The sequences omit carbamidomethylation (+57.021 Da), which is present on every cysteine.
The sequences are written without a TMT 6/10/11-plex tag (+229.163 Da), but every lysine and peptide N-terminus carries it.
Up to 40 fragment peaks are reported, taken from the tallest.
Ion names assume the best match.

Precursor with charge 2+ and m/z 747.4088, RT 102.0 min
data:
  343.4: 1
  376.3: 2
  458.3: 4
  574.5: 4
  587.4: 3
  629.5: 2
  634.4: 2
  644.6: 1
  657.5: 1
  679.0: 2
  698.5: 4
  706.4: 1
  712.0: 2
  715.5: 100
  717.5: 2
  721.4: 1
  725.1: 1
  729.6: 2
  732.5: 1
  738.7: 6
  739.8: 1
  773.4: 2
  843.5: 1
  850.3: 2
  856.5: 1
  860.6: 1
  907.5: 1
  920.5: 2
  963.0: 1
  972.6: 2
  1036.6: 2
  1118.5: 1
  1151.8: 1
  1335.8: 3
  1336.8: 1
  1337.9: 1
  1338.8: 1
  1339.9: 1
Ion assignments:
- 376.3: y1
- 458.3: b2
- 574.5: y3
- 587.4: b3
- 738.7: p-H2O++
- 773.4: b4
- 920.5: b5
- 1118.5: b7
Rank 1: LDEWM[Oxidation]PTK (very likely, 90%)
Molecular formula: C62[13C]8H110N12[15N]2O19S
Theoretical neutral mass: 1492.8001 Da
Share of listed intensity explained: 15%
Cleavages seen: 5 of 7
Protein match: Large ribosomal subunit protein mL39 (MRPL39, Q9NYK5)
Position in protein: 189-196
Protein's organism: Homo sapiens
Measured neutral mass: 1492.803 Da

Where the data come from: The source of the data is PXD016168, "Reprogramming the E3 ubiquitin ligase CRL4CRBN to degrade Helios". Sampled organism(s): Homo sapiens. The sample: run type: fraction series; strain: Jurkat; material: cells; health: T-cell acute lymphoblastic leukemia cell line; time: 4 hours; tmt channels: vehicle (DMSO) x3, ALV1 1 µM, ALV2 1 µM; fraction: 19. The protease used was trypsin. Mass spectrometer Orbitrap Fusion Lumos, fragmentation CID. Fragment m/z values are accurate only to about 0.5.